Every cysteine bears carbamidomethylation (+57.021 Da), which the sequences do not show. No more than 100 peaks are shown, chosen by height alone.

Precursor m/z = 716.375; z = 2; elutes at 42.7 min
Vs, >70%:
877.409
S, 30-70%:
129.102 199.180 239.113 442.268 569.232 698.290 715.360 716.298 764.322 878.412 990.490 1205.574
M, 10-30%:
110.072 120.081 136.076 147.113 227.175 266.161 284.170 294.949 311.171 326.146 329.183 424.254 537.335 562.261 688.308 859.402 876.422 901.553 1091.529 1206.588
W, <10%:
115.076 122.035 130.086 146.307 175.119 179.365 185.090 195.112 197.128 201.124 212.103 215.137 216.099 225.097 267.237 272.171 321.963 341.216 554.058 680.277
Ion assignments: 147.113: y1 +K | 284.170: y2 +H | 562.261: y4 +YD | 764.322: y6 +SN[+0.9840] | 877.409: y7 +L | 990.490: y8 +I | 1091.529: y9 +T | 1205.574: y10 +N | 227.175: b2 +IL | 341.216: b3 +N | 442.268: b4 +T | 129.102: y1-18 | 130.086: y1-17 | 266.161: y2-18 | 859.402: y7-18 | 424.254: b4-18 | 537.335: b5-18 | 199.180: a2 | 197.128: int. TI-18 | 201.124: int. LS | 215.137: int. TI | 216.099: int. NT | 311.171: int. LNT-18 | 329.183: int. LNT | 110.072: imm. H | 136.076: imm. Y | 878.412: y7 M+1 | 1206.588: y10 M+1
Best match: ILNTILSN[+0.9840]YDHK, high
PTMs: deamidation on N8 | Chemical formula: C64H102N16O21 | Intensity explained: 63% | Bonds covered: 8 of 11 | Organism: Homo sapiens

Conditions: Source organism: Homo sapiens. Protease: trypsin. Fragmentation = HCD.